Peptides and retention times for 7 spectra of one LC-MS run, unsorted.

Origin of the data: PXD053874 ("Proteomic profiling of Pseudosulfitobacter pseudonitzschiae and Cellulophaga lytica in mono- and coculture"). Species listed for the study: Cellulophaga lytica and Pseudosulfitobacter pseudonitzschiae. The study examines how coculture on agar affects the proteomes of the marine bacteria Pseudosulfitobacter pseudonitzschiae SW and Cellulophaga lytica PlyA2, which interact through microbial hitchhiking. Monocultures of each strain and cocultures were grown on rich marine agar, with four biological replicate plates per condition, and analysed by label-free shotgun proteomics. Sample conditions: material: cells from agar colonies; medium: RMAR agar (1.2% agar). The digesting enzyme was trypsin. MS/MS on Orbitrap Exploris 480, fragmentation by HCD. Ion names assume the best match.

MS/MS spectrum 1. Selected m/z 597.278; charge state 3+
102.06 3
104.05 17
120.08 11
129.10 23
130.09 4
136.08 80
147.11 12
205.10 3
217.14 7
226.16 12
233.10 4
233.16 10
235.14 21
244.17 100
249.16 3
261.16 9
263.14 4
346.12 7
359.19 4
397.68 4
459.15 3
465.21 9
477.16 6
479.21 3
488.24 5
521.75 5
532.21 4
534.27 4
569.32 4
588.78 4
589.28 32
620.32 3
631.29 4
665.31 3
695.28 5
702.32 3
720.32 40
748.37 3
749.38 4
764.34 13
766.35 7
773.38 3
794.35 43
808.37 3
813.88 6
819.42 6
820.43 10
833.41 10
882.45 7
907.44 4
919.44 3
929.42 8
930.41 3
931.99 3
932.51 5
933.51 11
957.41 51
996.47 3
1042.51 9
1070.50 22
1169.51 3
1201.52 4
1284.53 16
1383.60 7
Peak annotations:
m/z 147.11: y1 +K
m/z 244.17: y2 +P
m/z 359.19: y3 +D
m/z 488.24: y4 +E
m/z 589.28: y5 +T
m/z 720.32: y6 +M
m/z 833.41: y7 +L
m/z 996.47: y8 +Y
m/z 764.34: y12^2+
m/z 813.88: y13^2+ +V
m/z 263.14: b2 +YV
m/z 534.27: b4 +DR
m/z 665.31: b5 +M
m/z 794.35: b6 +E
m/z 397.68: b6^2+
m/z 957.41: b7 +Y
m/z 479.21: b7^2+
m/z 1070.50: b8 +L
m/z 129.10: y1-H2O
m/z 130.09: y1-NH3
m/z 226.16: y2-H2O
m/z 702.32: y6-H2O
m/z 235.14: a2
m/z 766.35: a6
m/z 929.42: a7
m/z 1042.51: a8
m/z 205.10: internal-MT-CO
m/z 233.10: internal-MT
m/z 346.12: internal-TED
m/z 477.16: internal-MTED
m/z 102.06: imm E
m/z 104.05: imm M
m/z 136.08: imm Y
Sequence: YVDRMEYLMTEDPK (prob. 99%)
Retention time: 27.8 min

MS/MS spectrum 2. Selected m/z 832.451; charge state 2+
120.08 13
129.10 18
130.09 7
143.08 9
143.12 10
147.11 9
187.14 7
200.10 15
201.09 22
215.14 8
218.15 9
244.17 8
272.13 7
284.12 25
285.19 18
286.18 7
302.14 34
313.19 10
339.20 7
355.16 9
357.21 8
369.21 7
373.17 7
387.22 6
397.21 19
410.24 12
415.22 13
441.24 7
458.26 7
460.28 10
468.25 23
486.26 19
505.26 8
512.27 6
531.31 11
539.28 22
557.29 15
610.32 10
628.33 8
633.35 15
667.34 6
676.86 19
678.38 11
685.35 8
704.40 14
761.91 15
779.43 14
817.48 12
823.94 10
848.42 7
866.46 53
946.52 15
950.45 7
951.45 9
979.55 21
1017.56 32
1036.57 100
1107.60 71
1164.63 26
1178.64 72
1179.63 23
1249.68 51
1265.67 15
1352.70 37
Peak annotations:
m/z 147.11: y1 +K
m/z 218.15: y2 +A
m/z 460.28: y4 +EL
m/z 531.31: y5 +A
m/z 678.38: y6 +F
m/z 779.43: y7 +T
m/z 866.46: y8 +S
m/z 979.55: y9 +I
m/z 1036.57: y10 +G
m/z 1107.60: y11 +A
m/z 1178.64: y12 +A
m/z 1249.68: y13 +A
m/z 201.09: b2 +AE
m/z 302.14: b3 +T
m/z 415.22: b4 +L
m/z 486.26: b5 +A
m/z 557.29: b6 +A
m/z 628.33: b7 +A
m/z 685.35: b8 +G
m/z 129.10: y1-H2O
m/z 130.09: y1-NH3
m/z 284.12: b3-H2O
m/z 397.21: b4-H2O
m/z 468.25: b5-H2O
m/z 539.28: b6-H2O
m/z 610.32: b7-H2O
m/z 667.34: b8-H2O
m/z 387.22: a4
m/z 458.26: a5
m/z 823.94: parent-NH3^2+
m/z 143.08: internal-AA
m/z 187.14: internal-TL-CO
m/z 200.10: internal-AAG
m/z 215.14: internal-TL
m/z 286.18: internal-TLA
m/z 313.19: internal-AAGI
m/z 357.21: internal-TLAA
m/z 120.08: imm F
Sequence: AETLAAAGISTFAELAK (prob. 99%)
Retention time: 45.1 min

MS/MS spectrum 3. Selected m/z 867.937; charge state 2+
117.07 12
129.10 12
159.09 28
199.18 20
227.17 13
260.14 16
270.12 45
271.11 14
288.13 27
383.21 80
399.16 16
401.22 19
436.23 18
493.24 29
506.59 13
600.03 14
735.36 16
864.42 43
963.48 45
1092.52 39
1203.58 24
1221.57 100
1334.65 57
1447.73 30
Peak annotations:
m/z 436.23: y4
m/z 493.24: y5 +G
m/z 735.36: y7 +EL
m/z 864.42: y8 +E
m/z 963.48: y9 +V
m/z 1092.52: y10 +E
m/z 1221.57: y11 +E
m/z 1334.65: y12 +I
m/z 1447.73: y13 +L
m/z 288.13: b2 +WT
m/z 401.22: b3 +L
m/z 129.10: y1-H2O
m/z 1203.58: y11-H2O
m/z 270.12: b2-H2O
m/z 383.21: b3-H2O
m/z 260.14: a2
m/z 199.18: internal-LI-CO
m/z 227.17: internal-LI
m/z 159.09: imm W
Sequence: WTLIEEVEELGGMTK (prob. 99%)
Retention time: 54.6 min

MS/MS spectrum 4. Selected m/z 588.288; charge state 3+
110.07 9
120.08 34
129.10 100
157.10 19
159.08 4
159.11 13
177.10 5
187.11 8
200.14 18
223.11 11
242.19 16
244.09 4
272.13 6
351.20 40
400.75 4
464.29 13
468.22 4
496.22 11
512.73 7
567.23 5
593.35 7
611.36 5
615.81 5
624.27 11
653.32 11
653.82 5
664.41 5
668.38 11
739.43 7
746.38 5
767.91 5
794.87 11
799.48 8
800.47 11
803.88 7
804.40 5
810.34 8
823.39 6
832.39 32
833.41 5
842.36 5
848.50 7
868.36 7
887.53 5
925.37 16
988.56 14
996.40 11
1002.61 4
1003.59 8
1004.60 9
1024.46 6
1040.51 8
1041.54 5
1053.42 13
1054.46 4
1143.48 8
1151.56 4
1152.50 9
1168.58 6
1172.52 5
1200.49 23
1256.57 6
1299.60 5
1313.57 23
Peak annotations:
m/z 223.11: y2 +FG
m/z 351.20: y3 +K
m/z 464.29: y4 +I
m/z 611.36: y5 +F
m/z 668.38: y6 +G
m/z 739.43: y7 +A
m/z 1040.51: y10 +GED
m/z 1168.58: y11 +Q
m/z 653.32: y12^2+ +H
m/z 746.38: y14^2+ +SV
m/z 803.88: y15^2+ +D
m/z 832.39: y16^2+ +G
m/z 157.10: b2 +VG
m/z 272.13: b3 +D
m/z 512.73: b10^2+
m/z 1152.50: b12 +AG
m/z 1151.56: y11-NH3
m/z 794.87: y15-H2O^2+
m/z 823.39: y16-H2O^2+
m/z 129.10: a2
m/z 159.11: internal-SV-CO
m/z 187.11: internal-SV
m/z 242.19: internal-IK
m/z 244.09: internal-DAG
m/z 110.07: imm H
m/z 120.08: imm F
Sequence: VGDSVHQGEDAGFIKFG (prob. 99%)
Retention time: 29.0 min

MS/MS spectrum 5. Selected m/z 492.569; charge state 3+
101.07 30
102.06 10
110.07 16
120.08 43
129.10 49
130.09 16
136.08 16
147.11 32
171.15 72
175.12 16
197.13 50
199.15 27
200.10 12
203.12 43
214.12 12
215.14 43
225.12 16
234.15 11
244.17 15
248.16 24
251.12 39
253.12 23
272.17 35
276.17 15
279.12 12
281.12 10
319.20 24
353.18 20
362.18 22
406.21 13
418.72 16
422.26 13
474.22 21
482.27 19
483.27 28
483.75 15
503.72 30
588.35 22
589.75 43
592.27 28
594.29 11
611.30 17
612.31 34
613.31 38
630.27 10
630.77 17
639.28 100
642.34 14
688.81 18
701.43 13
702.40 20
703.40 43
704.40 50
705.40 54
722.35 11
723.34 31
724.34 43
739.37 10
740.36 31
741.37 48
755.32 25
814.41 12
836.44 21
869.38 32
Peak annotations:
m/z 175.12: y1 +R
m/z 406.21: y4 +GSS
m/z 592.27: y6 +GE
m/z 869.38: y8 +NY
m/z 503.72: y9^2+ +H
m/z 589.75: y11^2+ +GD
m/z 639.28: y12^2+ +V
m/z 688.81: y13^2+ +V
m/z 199.15: b2 +VV
m/z 630.27: y12-H2O^2+
m/z 630.77: y12-NH3^2+
m/z 171.15: a2
m/z 102.06: imm E
m/z 110.07: imm H
m/z 136.08: imm Y
Sequence: VVVGDHNYGEGSSR (prob. 99%)
Retention time: 13.0 min

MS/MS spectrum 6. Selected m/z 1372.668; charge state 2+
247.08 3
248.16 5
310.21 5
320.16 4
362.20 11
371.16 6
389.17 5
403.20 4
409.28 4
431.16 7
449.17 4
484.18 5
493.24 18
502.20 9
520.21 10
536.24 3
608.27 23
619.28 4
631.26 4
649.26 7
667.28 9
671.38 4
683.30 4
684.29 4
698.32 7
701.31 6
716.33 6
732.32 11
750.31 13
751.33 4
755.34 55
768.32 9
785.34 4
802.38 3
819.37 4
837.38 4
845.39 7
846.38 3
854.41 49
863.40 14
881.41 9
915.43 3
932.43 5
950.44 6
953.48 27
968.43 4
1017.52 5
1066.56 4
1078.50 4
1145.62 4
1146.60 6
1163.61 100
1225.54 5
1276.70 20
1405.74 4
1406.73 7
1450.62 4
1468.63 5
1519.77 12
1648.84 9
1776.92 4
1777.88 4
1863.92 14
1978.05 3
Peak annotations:
m/z 248.16: y2 +TK
m/z 362.20: y3 +N
m/z 493.24: y4 +M
m/z 608.27: y5 +D
m/z 755.34: y6 +F
m/z 854.41: y7 +V
m/z 953.48: y8 +V
m/z 1066.56: y9 +I
m/z 1163.61: y10 +P
m/z 1276.70: y11 +L
m/z 1405.74: y12 +E
m/z 1519.77: y13 +N
m/z 1648.84: y14 +E
m/z 1863.92: y16 +SQ
m/z 247.08: b2 +MD
m/z 449.17: b4 +TT
m/z 520.21: b5 +A
m/z 667.28: b6 +F
m/z 768.32: b7 +T
m/z 881.41: b8 +L
m/z 968.43: b9 +S
m/z 1225.54: b11 +QE
m/z 1468.63: b13 +NE
m/z 837.38: y7-NH3
m/z 1145.62: y10-H2O
m/z 1146.60: y10-NH3
m/z 431.16: b4-H2O
m/z 502.20: b5-H2O
m/z 649.26: b6-H2O
m/z 750.31: b7-H2O
m/z 863.40: b8-H2O
m/z 950.44: b9-H2O
m/z 1078.50: b10-H2O
m/z 1450.62: b13-H2O
m/z 310.21: internal-PIV
m/z 320.16: internal-TAF
m/z 389.17: internal-DTTA
m/z 409.28: internal-PIVV
m/z 671.38: internal-PIVVFD
m/z 1406.73: y12 iso1
Sequence: MDTTAFTLSQENELPIVVFDMNTK (prob. 99%)
Retention time: 49.9 min

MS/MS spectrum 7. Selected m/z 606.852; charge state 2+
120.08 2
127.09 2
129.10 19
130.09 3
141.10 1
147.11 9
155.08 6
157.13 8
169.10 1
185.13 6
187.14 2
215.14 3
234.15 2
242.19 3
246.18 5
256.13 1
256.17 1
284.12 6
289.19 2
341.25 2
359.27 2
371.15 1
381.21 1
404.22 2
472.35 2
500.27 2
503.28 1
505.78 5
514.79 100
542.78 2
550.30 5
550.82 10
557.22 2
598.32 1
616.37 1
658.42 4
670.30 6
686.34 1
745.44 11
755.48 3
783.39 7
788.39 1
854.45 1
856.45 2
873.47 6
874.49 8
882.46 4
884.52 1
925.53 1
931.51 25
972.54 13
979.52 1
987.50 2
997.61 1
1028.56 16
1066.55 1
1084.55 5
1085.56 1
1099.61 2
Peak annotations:
m/z 147.11: y1 +K
m/z 246.18: y2 +V
m/z 359.27: y3 +L
m/z 472.35: y4 +L
m/z 658.42: y6 +GE
m/z 745.44: y7 +S
m/z 874.49: y8 +E
m/z 931.51: y9 +G
m/z 1028.56: y10 +P
m/z 514.79: y10^2+
m/z 550.30: y11^2+ +A
m/z 185.13: b2 +IA
m/z 129.10: y1-H2O
m/z 130.09: y1-NH3
m/z 341.25: y3-H2O
m/z 505.78: y10-H2O^2+
m/z 157.13: a2
m/z 127.09: internal-PG-CO
m/z 141.10: internal-AP-CO
m/z 155.08: internal-PG
m/z 169.10: internal-AP
m/z 284.12: internal-PGE
m/z 557.22: internal-PGESGE
Sequence: IAPGESGELLVK (prob. 90%)
Retention time: 24.6 min